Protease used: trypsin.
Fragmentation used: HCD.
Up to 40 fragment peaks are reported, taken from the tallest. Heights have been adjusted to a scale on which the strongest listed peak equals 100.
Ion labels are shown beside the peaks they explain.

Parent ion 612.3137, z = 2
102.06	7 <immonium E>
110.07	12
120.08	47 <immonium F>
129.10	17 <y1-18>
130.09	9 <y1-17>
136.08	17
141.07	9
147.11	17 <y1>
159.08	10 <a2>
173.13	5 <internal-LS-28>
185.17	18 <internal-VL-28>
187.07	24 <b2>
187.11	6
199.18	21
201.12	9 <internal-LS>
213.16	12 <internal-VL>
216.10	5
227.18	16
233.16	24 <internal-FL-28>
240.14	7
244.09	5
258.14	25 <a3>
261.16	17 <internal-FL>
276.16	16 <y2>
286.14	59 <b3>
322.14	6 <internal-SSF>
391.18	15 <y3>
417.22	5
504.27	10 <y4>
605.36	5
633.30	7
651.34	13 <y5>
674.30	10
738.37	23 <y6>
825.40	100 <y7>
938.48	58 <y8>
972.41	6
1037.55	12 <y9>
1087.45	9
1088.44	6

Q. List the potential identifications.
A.
- ADVLSSFLDEK (99%)

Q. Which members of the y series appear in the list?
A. y1, y2, y3, y4, y5, y6, y7, y8 and y9.